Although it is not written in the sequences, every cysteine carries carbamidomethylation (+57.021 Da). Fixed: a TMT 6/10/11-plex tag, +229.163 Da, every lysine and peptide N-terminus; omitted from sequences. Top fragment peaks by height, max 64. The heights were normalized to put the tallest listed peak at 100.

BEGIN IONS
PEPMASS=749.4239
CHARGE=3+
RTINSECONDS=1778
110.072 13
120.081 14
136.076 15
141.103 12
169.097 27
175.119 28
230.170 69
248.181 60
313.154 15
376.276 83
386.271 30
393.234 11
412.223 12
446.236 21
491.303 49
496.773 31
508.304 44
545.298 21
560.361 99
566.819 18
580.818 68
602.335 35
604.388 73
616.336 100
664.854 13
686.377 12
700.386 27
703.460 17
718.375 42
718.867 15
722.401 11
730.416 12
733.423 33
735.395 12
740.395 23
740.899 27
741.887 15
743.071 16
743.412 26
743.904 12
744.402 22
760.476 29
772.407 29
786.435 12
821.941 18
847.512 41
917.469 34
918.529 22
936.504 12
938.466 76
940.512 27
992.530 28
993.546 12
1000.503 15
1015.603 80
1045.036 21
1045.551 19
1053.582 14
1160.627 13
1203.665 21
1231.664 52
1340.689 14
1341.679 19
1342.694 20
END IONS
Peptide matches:
1. RPPPEGEPAAPASGVLDK - confident
PTMs: only the fixed ones
Intensity explained: 55%
Bonds covered: 11 of 17
Measured neutral mass: 2245.250 Da
Peak labels: 616.336 b10(2+); 376.276 y1; 1015.603 y8; 604.388 y3; 230.170 tag ion; 580.818 b9(2+); 1231.664 b10; 491.303 y2; 508.304 y8(2+); 847.512 y6; 496.773 b7(2+); 386.271 b1; 760.476 y5; 772.407 b14(2+); 992.530 b7; 169.097 internal PA; 700.386 b12(2+); 743.412 p-H2O(3+); 744.402 b13(2+) isotope; 1203.665 a10; 545.298 b8(2+); 821.941 b15(2+); 703.460 y4; 313.154 internal PASG; 1160.627 b9; 412.223 internal PASGV; 141.103 internal PA-CO; 743.904 b13(2+)

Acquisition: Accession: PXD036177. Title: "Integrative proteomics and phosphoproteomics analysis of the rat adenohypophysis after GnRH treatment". The analysed material came from Rattus norvegicus. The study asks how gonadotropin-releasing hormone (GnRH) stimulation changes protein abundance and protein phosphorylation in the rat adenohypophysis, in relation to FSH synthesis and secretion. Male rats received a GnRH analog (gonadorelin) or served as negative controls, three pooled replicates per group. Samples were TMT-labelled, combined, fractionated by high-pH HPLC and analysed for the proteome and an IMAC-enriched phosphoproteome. The sample: material: adenohypophysis; multiplexed conditions: negative control and GnRH (gonadorelin) treated. Cleaved with trypsin. Fragmentation: HCD; instrument: Q Exactive HF.